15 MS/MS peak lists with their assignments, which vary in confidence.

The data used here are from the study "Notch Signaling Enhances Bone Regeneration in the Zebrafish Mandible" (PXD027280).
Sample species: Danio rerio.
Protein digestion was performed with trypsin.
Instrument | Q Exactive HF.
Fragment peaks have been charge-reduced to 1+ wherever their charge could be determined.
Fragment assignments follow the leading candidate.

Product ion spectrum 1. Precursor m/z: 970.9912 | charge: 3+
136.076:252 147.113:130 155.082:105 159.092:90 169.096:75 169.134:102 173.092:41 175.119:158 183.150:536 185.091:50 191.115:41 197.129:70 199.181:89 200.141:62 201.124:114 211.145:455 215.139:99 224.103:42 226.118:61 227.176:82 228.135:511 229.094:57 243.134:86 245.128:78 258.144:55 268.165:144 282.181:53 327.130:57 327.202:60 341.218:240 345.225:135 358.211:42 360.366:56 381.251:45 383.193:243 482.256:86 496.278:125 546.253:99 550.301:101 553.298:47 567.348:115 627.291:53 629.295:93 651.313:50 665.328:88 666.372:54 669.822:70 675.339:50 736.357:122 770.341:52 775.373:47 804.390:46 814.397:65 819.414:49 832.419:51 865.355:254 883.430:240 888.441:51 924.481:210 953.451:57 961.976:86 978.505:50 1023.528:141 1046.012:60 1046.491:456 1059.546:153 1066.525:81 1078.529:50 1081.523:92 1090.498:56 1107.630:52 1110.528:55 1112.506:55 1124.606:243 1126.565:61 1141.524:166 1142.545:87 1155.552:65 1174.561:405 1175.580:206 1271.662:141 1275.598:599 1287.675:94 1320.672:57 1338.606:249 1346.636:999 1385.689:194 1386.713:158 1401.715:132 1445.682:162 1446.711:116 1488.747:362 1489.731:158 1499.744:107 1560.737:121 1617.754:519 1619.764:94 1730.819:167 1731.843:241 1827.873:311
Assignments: none
Candidate sequences: none found
Precursor neutral mass: 2909.952 Da

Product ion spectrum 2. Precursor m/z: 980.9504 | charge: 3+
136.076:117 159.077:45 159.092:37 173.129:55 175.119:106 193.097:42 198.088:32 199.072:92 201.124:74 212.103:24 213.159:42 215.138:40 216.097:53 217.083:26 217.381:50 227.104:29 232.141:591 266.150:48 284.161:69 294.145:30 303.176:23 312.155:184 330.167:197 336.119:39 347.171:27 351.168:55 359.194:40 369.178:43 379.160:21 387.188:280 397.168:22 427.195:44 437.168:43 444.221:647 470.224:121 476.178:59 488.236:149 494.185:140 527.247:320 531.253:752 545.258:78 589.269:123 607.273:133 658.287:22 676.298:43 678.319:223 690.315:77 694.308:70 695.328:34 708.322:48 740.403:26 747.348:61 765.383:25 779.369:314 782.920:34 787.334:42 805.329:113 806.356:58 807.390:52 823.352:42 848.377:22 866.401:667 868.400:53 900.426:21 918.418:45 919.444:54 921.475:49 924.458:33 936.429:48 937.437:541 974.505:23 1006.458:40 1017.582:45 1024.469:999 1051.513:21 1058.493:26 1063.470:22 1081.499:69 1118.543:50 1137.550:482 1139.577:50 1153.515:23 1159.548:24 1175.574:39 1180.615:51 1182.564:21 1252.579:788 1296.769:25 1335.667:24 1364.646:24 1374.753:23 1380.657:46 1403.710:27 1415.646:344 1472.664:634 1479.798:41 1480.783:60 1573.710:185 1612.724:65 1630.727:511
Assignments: none
Candidate sequences: unassigned
Precursor neutral mass: 2939.829 Da

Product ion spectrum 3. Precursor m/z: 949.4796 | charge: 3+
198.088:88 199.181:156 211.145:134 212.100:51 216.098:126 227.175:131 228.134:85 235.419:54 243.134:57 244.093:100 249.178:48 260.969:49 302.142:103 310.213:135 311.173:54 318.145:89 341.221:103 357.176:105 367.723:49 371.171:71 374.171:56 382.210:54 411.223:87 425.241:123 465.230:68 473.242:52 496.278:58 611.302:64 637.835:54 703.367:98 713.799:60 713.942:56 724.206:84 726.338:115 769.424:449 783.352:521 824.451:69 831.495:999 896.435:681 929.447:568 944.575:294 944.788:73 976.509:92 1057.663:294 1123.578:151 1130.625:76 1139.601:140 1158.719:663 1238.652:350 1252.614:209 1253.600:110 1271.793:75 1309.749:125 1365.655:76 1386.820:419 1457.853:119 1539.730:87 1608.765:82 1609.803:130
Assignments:
a2+: 199.181
b2+: 227.175
b3+: 341.221
y6+: 831.495
y8+: 1123.578
y9+: 1252.614
y19++: 1253.600
Candidate sequences:
1) LLNWFFITSTIEEEYEEDRRKK (55%)
Precursor neutral mass: 2845.417 Da

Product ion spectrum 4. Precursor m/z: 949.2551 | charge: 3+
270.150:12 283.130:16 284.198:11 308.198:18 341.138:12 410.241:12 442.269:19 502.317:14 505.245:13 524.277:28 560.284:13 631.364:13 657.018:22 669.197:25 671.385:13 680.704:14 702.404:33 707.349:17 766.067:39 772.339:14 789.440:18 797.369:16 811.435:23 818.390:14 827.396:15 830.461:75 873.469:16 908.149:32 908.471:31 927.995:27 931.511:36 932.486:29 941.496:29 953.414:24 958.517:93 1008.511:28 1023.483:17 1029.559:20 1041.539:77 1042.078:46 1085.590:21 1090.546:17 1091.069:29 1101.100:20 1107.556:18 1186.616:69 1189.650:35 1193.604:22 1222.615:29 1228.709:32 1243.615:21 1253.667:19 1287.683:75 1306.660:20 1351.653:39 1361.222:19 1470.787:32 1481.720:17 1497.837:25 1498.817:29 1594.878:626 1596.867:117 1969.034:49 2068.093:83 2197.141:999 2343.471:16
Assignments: none
Candidate sequences: unassigned
Precursor neutral mass: 2844.743 Da

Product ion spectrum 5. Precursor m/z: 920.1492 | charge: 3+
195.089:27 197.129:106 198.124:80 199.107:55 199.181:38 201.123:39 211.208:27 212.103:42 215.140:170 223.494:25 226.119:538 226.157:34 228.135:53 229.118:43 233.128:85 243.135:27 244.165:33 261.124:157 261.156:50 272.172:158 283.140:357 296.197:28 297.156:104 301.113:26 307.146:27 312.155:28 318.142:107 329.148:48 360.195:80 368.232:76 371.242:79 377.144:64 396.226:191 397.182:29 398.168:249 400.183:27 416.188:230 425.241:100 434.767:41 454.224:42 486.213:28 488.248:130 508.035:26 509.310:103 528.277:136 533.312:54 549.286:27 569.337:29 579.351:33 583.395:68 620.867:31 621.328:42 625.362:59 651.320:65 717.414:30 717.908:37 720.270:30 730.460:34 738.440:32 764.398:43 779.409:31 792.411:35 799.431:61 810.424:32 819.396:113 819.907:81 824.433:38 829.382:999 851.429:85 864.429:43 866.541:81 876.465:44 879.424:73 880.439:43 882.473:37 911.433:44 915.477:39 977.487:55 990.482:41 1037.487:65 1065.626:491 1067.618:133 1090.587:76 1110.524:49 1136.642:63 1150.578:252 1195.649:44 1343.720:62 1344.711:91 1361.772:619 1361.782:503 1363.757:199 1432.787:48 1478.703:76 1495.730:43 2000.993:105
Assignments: none
Candidate sequences: none found
Precursor neutral mass: 2757.426 Da

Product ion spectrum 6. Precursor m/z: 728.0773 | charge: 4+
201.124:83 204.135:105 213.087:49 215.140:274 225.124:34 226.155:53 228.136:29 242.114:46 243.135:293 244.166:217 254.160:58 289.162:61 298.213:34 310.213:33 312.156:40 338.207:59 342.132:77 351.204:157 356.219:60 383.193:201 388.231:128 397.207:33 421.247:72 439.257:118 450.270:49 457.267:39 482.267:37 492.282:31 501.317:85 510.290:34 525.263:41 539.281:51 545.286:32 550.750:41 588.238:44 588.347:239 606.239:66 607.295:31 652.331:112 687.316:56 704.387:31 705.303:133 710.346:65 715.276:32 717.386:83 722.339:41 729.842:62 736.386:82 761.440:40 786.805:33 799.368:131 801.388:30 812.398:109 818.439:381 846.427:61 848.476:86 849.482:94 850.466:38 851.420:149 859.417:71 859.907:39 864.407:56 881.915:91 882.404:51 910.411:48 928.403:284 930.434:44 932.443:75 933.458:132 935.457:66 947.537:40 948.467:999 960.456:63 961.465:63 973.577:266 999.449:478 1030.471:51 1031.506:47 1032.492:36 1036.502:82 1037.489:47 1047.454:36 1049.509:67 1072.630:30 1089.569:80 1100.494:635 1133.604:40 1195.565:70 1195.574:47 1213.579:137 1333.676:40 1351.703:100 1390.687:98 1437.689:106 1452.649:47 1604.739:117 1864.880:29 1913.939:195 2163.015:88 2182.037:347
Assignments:
y2-H2O+: 226.155
y2+: 244.166
y7++: 383.193
y10++: 550.750
y9+: 999.449
y10-CH4SO+: 1036.502
y10+: 1100.494
Candidate sequences:
1) TTERDWDNGSTASSITSTSM(ox)AEYTGPK (35%)
Precursor neutral mass: 2908.280 Da

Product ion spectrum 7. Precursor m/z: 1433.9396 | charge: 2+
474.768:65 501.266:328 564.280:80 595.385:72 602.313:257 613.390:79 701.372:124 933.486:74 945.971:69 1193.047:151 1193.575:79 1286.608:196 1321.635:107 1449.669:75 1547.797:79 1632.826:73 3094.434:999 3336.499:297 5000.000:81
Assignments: none
Candidate sequences: none found
Precursor neutral mass: 2865.865 Da

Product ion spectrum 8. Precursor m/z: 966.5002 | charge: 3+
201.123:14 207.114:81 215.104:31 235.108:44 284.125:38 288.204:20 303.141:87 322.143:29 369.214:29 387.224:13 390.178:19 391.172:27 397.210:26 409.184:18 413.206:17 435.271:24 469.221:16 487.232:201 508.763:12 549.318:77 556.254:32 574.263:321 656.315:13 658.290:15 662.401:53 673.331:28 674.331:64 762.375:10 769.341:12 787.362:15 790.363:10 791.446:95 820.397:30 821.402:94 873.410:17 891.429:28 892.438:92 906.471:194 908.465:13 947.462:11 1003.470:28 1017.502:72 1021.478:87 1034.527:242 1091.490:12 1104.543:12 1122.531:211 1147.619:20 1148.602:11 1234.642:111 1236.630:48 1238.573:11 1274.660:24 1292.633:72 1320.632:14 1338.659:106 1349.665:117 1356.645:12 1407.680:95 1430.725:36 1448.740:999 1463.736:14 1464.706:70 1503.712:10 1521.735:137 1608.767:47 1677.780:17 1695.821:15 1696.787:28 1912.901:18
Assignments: none
Candidate sequences:
1) AAFINPLKPEGPEEEAIFQQGEINKK (25%)
2) HINKC(cam)HPSENRQVILLQMPVRPAC(cam) (5%)
Another sequence also explains some of the peaks.
Precursor neutral mass: 2896.479 Da

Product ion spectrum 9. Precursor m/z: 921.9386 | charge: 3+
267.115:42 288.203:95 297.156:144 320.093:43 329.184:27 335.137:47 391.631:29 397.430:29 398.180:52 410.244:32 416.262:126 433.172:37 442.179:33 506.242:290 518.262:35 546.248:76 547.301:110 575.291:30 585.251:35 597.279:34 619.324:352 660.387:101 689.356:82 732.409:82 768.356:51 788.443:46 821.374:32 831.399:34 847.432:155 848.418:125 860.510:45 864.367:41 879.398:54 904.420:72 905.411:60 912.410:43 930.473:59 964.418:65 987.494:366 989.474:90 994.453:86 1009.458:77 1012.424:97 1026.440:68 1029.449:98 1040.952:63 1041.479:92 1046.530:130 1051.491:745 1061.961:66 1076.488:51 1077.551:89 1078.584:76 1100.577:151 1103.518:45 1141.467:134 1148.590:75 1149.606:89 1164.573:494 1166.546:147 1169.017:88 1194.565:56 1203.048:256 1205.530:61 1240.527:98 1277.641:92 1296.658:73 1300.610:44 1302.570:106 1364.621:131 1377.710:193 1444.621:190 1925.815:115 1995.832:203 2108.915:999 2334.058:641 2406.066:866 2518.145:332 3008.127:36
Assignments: none
Candidate sequences: no peptide assigned
Precursor neutral mass: 2762.794 Da

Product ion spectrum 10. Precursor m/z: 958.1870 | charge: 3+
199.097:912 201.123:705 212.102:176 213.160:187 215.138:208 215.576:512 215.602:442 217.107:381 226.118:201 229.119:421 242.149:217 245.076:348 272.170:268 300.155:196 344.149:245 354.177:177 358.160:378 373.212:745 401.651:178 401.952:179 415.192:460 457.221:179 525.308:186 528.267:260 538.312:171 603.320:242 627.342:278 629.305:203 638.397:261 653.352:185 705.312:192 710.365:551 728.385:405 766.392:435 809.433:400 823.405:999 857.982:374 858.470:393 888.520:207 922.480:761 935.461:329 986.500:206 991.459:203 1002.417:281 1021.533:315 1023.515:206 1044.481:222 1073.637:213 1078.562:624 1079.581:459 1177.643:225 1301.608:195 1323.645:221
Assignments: none
Candidate sequences: unknown
Precursor neutral mass: 2871.539 Da

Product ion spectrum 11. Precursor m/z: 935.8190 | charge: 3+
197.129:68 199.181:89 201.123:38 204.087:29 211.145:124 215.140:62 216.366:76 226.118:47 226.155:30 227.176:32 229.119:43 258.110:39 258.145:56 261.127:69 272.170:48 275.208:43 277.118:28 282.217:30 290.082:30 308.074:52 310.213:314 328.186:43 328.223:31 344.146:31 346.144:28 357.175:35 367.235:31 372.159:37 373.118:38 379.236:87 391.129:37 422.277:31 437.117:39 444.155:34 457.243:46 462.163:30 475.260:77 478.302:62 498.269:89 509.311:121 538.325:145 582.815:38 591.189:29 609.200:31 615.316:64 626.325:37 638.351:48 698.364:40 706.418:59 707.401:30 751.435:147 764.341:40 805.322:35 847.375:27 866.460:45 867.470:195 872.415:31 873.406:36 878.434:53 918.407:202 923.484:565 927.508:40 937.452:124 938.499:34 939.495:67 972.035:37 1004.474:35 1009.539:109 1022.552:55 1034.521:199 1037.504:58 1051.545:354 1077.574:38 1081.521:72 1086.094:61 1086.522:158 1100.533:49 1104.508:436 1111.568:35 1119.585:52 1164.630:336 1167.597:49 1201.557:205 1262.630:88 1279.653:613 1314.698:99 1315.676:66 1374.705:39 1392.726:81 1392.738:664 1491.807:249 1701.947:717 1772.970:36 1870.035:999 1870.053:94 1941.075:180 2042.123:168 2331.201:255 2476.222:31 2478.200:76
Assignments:
b2-H2O+: 197.129
LD-CO internal: 201.123
PL internal: 211.145
b2+: 215.140
LD internal: 229.119
LM(ox) internal: 261.127
y2+: 275.208
C(cam)E internal: 290.082
M(ox)C(cam) internal: 308.074
b3-H2O+: 310.213
VLD internal: 328.186
b3+: 328.223
DLQ internal: 357.175
C(cam)ET-H2O internal: 373.118
PAPL internal: 379.236
C(cam)ET internal: 391.129
y3+: 422.277
M(ox)C(cam)E internal: 437.117
b4-H2O+: 457.243
C(cam)ETA internal: 462.163
b4+: 475.260
PAPLV internal: 478.302
y4+: 509.311
PLVLD internal: 538.325
y10++: 582.815
y5+: 638.351
y6+: 751.435
b6+: 764.341
b7-H2O+: 847.375
y7+: 866.460
b8-CH4SO+: 872.415
b8-H2O+: 918.407
y8+: 923.484
y9-NH3+: 1034.521
y9+: 1051.545
y20-NH3++: 1077.574
y20++: 1086.094
b10+: 1104.508
y10+: 1164.630
b11+: 1201.557
y11-NH3+: 1262.630
y11+: 1279.653
y12+: 1392.738
y13+: 1491.807
y15+: 1701.947
y16+: 1772.970
y17+: 1870.035
y18+: 1941.075
y19+: 2042.123
y21+: 2331.201
Candidate sequences:
1) LTLM(ox)C(cam)ETAPAPLVLDLQGDLESFKK (99%)
Formula: C124H205N29O40S2 | Backbone bonds with an ion: 22 of 24 | Precursor neutral mass: 2804.435 Da

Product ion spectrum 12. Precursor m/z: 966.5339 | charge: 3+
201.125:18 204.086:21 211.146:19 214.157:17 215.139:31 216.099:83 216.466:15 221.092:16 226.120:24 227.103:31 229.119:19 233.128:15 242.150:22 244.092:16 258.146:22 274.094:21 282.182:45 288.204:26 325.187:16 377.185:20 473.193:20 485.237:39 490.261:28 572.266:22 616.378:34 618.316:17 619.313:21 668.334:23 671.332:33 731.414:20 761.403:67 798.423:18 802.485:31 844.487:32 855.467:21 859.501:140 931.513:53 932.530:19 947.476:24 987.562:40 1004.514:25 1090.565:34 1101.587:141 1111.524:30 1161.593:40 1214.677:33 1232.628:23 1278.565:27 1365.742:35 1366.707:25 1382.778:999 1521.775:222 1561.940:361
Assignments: none
Candidate sequences: no peptide assigned
Precursor neutral mass: 2896.580 Da

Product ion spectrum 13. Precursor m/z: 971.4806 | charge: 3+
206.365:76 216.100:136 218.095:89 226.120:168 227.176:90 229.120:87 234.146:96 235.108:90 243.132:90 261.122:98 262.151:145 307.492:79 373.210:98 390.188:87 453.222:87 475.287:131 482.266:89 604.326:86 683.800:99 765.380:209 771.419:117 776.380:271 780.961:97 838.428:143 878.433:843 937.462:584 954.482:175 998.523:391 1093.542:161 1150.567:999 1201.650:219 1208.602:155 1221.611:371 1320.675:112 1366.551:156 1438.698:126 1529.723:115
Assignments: none
Candidate sequences: no confident match
Precursor neutral mass: 2911.420 Da

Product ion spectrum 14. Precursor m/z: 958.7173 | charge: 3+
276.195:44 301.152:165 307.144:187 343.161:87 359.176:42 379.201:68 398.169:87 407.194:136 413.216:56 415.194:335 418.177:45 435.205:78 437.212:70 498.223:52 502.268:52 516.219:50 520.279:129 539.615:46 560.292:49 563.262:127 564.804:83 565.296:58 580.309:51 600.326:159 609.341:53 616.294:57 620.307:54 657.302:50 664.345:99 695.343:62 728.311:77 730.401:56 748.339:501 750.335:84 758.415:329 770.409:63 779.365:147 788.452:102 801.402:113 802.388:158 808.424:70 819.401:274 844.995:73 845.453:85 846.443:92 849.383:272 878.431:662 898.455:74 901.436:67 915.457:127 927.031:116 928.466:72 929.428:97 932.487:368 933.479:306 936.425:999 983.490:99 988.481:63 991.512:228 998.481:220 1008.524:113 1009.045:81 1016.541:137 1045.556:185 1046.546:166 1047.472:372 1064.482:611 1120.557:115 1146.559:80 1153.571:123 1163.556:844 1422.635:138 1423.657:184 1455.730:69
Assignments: none
Candidate sequences: no confident match
Precursor neutral mass: 2873.130 Da

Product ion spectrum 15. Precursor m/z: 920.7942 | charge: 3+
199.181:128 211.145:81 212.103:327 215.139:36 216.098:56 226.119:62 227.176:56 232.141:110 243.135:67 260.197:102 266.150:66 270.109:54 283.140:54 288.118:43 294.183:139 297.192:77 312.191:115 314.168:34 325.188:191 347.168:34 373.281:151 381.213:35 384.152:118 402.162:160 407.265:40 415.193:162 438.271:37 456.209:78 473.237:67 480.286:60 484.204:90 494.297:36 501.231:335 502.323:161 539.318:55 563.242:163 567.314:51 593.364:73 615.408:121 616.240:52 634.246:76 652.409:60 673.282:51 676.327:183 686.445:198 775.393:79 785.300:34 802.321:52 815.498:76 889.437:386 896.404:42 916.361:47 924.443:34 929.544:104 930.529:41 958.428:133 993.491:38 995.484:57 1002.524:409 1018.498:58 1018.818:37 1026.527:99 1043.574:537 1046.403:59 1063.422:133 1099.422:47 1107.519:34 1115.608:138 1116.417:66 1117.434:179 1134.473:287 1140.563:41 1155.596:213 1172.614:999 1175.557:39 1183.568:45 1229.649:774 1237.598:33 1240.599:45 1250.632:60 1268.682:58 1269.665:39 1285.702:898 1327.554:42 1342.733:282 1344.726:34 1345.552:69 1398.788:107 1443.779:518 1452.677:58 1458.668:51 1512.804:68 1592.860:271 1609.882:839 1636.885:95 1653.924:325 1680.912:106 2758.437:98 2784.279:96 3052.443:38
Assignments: none
Candidate sequences: unassigned
Precursor neutral mass: 2759.361 Da